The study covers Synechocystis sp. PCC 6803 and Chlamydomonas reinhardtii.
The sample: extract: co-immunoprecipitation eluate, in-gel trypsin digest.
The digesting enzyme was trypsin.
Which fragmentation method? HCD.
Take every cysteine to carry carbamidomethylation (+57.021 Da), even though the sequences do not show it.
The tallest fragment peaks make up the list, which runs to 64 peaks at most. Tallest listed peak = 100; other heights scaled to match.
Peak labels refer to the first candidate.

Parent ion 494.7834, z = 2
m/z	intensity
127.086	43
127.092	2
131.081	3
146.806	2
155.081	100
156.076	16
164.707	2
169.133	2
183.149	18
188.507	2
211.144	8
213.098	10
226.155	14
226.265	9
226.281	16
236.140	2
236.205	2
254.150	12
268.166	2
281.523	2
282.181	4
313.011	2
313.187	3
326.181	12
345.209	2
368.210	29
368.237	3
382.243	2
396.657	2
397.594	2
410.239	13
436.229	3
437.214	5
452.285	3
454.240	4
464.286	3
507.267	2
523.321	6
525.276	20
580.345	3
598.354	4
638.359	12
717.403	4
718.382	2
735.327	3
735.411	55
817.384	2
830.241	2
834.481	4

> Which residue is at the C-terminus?
That is histidine (H).

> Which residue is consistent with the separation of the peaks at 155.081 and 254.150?
gap=99.069; residue=valine (V); residue mass=99.068

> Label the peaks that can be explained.
- b2, 155.081
- y7, 735.411
- a2, 127.086
- y7++, 368.210
- y5, 525.276
- int(PL-CO), 183.149
- y1, 156.076
- a3, 226.155
- int(PLAQ), 410.239
- y3, 326.181
- y6, 638.359
- b3, 254.150
- y2, 213.098
- int(PL), 211.144
- int(PLAQL), 523.321
- y4-NH3, 437.214
- int(PLA), 282.181
- y8, 834.481
- y4, 454.240
- b5, 464.286
- int(PLAQLG), 580.345
- y4-H2O, 436.229
- int(LAQ), 313.187
- y7-NH3, 718.382
- b3-H2O, 236.140

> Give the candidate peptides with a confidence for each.
GPVPLAQLGH (prob. 0.99)

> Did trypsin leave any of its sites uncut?
No.